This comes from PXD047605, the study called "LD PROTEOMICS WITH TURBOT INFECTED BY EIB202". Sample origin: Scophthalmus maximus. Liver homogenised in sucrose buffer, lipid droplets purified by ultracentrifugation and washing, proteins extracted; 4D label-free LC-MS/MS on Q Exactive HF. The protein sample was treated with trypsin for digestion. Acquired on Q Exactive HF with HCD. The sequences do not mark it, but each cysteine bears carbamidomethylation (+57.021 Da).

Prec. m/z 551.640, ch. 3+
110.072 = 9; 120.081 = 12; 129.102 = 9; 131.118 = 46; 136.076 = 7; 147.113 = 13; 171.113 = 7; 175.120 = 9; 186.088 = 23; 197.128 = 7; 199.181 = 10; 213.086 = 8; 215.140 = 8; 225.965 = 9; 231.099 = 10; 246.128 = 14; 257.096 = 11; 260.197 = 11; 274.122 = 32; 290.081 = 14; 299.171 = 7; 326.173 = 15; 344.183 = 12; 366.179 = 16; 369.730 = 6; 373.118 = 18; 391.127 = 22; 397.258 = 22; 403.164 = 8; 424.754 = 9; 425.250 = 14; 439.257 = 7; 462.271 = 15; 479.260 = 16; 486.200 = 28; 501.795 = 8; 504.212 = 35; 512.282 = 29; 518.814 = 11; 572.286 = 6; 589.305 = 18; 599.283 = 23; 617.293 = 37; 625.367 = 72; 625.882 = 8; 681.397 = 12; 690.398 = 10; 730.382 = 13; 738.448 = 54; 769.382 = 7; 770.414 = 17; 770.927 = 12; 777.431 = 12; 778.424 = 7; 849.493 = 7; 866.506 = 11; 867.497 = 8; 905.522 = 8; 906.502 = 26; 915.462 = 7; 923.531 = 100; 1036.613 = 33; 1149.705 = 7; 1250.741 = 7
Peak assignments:
mz,ion
147.113,y1 +K
260.197,y2 +L
397.258,y3 +H
512.282,y4 +D
625.367,y5 +L
738.448,y6 +I
369.730,y6^2+
866.506,y7 +Q
923.531,y8 +G
462.271,y8^2+
1036.613,y9 +I
518.814,y9^2+
1149.705,y10 +L
1250.741,y11 +T
625.882,y11^2+
690.398,y12^2+ +E
770.414,y13^2+ +C
274.122,b2 +LC
403.164,b3 +E
504.212,b4 +T
617.293,b5 +L
730.382,b6 +I
915.462,b8 +GQ
129.102,y1-18
849.493,y7-17
424.754,y7-18^2+
425.250,y7-17^2+
905.522,y8-18
906.502,y8-17
681.397,y12-18^2+
486.200,b4-18
599.283,b5-18
769.382,b7-18
246.128,a2
589.305,a5
171.113,IG internal
186.088,GQ internal
197.128,TL-18 internal
213.086,ET-18 internal
215.140,TL internal
231.099,ET internal
290.081,CE internal
299.171,IGQ internal
326.173,ETL-18 internal
344.183,ETL internal
366.179,LDH internal
373.118,CET-18 internal
391.127,CET internal
479.260,ILDH internal
110.072,imm. H
Putative peptide: LCETLIGQILDHLK [confident, 99%]
Monoisotopic mass: 1651.8967 Da
Matched intensity: 85%
Bond coverage: 13 of 13
Residues the ladder does not order: none